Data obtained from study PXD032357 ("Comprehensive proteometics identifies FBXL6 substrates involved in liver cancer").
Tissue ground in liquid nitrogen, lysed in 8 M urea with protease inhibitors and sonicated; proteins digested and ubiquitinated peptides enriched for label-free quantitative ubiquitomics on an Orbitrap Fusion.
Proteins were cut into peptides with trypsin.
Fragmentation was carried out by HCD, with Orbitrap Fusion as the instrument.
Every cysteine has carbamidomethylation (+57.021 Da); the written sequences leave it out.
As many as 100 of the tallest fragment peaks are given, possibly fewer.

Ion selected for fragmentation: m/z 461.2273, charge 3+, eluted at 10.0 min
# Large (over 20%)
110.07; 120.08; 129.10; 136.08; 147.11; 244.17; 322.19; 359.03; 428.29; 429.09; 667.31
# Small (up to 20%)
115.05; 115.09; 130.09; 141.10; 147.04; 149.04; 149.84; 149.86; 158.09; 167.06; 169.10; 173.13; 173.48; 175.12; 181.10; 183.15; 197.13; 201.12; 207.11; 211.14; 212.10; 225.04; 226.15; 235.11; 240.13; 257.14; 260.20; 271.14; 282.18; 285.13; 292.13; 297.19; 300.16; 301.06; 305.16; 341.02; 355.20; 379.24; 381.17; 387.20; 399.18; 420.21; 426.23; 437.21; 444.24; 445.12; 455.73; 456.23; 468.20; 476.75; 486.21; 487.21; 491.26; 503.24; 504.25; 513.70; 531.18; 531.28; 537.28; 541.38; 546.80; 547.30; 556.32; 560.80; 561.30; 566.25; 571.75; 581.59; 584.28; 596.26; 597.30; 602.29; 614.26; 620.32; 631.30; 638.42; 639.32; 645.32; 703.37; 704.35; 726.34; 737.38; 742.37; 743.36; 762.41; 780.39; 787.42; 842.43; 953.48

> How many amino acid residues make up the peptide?
Residue count: 11.

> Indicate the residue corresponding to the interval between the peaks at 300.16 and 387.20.
A gap of 87.04 fits serine (S), residue mass 87.03.

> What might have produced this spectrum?
GK[+114.0429]SSQITEDFR (0.99)

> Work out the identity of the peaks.
175.12 y1 | 322.19 y2 | 437.21 y3 | 566.25 y4 | 667.31 y5 | 780.39 y6 | 300.16 b2 | 387.20 b3 | 602.29 b5 | 158.09 y1-NH3 | 305.16 y2-NH3 | 584.28 b5-H2O | 120.08 Imm-F

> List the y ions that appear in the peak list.
y1, y2, y3, y4, y5 and y6.

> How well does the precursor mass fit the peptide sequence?
The m/z calculates to 461.2284, so the error is -2.4 ppm.